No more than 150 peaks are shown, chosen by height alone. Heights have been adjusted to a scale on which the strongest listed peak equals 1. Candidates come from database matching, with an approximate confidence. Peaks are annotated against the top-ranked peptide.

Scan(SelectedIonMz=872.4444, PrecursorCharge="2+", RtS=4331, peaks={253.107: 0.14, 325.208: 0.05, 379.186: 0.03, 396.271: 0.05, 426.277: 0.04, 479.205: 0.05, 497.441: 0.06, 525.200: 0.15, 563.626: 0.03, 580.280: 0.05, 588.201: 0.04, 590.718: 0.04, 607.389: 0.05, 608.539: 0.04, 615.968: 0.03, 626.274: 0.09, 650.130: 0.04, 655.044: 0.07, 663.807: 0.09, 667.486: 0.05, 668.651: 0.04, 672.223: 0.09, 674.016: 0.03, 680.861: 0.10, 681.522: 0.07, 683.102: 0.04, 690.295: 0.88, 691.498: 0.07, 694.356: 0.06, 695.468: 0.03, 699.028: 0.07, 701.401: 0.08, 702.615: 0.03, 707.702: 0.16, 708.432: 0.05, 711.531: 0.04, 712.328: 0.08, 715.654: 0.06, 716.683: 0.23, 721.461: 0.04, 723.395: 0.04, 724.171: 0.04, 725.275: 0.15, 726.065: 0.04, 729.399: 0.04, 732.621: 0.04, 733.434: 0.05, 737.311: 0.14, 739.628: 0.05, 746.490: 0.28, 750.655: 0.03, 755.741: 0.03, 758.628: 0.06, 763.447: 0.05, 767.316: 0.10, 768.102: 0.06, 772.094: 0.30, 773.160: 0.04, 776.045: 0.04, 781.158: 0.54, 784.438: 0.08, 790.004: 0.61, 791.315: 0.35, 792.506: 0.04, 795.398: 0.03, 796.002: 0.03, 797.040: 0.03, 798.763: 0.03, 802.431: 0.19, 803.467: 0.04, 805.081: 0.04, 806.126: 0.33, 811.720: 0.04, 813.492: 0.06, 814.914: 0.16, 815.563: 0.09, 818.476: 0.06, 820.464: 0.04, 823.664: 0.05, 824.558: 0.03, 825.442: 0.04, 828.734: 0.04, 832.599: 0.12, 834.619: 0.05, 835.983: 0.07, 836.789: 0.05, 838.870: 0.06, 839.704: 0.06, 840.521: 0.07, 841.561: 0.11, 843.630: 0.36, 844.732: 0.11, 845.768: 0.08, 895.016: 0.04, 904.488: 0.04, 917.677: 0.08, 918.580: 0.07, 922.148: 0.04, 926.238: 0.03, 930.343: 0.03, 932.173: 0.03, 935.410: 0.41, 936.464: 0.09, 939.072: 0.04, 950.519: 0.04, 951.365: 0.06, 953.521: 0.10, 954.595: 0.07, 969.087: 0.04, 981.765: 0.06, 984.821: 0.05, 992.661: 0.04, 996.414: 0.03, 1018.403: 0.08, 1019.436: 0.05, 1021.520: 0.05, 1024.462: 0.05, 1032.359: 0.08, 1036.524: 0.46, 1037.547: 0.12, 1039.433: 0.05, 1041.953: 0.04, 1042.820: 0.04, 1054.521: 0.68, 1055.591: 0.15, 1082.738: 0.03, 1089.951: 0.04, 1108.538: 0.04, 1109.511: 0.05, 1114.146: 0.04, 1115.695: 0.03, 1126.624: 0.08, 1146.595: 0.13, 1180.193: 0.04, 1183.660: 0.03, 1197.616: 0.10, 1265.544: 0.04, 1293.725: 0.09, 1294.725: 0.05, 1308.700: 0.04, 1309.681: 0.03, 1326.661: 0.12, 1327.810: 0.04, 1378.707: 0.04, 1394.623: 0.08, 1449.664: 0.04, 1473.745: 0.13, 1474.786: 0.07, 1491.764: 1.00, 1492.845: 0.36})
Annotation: y13 (1491.764); b9 (1054.521); b9-H2O (1036.524); y14 2+ (814.914); y10 (1146.595); y13-H2O (1473.745); b12-H2O 2+ (680.861); b8 (953.521); b8-NH3 (936.464); y11 (1293.725); b6 (712.328); internal-PTFNKI (701.401); y13-NH3 (1474.786); y11 isotope (1294.725); b12 (1378.707); y8 (904.488)
Hits:
  DHPTFNKITPNLAEF	99%
Chemical formula: C80H118N20O24
Theoretical neutral mass: 1742.8628 Da
Precursor error: +6.6 ppm
Share of listed intensity explained: 22%
Bonds covered: 9 of 14
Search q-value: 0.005
Protein: Alpha-1-antitrypsin (SERPINA1, P01009)
Precursor neutral mass: 1742.874 Da
Order taken from the database: P3-T4, P10-L12, A13-F15

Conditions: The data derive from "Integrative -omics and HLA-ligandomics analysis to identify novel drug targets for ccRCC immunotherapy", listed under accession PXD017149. The sample comes from Homo sapiens. The sample: material: tumor tissue; clinical group: clear cell renal cell carcinoma. The peptides under study were measured in the absence of a protease digestion step. The instrument was LTQ Orbitrap, and the fragmentation method was CID.